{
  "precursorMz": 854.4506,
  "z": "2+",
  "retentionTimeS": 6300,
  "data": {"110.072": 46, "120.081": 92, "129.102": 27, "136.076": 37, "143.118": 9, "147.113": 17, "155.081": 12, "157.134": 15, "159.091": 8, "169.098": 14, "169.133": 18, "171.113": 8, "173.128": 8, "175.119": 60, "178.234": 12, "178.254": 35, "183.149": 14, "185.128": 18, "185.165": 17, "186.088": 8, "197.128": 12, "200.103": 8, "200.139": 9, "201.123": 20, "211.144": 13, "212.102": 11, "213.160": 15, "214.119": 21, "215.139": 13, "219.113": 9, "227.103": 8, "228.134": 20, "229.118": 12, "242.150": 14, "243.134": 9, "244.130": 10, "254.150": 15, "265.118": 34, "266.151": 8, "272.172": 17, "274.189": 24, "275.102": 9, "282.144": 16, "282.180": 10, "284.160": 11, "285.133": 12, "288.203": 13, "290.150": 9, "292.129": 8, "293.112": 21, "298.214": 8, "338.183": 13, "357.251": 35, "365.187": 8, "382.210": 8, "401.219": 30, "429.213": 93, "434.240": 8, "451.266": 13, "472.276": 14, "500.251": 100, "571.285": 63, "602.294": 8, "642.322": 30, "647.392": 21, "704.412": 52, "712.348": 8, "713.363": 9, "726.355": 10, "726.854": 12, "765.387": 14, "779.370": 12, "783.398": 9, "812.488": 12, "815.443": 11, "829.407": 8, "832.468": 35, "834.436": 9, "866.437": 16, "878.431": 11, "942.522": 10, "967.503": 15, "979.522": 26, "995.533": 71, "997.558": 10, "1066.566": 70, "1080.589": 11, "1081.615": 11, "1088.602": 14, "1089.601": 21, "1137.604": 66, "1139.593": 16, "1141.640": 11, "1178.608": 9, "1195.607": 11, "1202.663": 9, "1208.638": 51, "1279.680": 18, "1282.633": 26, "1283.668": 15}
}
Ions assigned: 120.08 is immonium F, 136.08 is immonium Y, 143.12 is internal AV-CO, 155.08 is a2, 169.13 is internal PV-CO, 171.11 is internal AV, 175.12 is y1, 186.09 is internal QG, 197.13 is internal PV, 214.12 is internal AAA, 219.11 is internal FA, 254.15 is a3, 265.12 is b3-NH3, 282.14 is b3, 288.20 is y2, 290.15 is internal FAA, 292.13 is internal YQ, 382.21 is internal QGPV, 401.22 is a4, 429.21 is b4, 434.24 is y3-NH3, 451.27 is y3, 500.25 is b5, 571.29 is b6, 642.32 is b7, 647.39 is y5, 704.41 is y6, 713.36 is b8, 815.44 is y7-NH3, 832.47 is y7, 995.53 is y8, 1066.57 is y9, 1137.60 is y10, 1208.64 is y11, 1279.68 is y12
Possible sequences:
1) [-17.0265]-QAVFAAAAYQGPVYIR: 99%
Molecular formula: C81H118N20O21; Cleavages seen: 12 of 15; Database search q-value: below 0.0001; Observed mass: 1706.887 Da; Order not shown by the fragments: Q1-V3, P12-V13
Further peaks fit a co-eluting peptide: EYVNLFEAGIVDPLK (2+), giving 147.11 is y1, 293.11 is b2, 357.25 is y3, 472.28 is y4, 812.49 is y8, 1088.60 is y10

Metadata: The specimen is from Moorella thermoacetica ATCC 39073. Conditions of this sample: strain: ATCC 39073. Peptides were generated by digestion with trypsin. The measurements used Orbitrap Fusion Lumos as the mass spectrometer and HCD for fragmentation.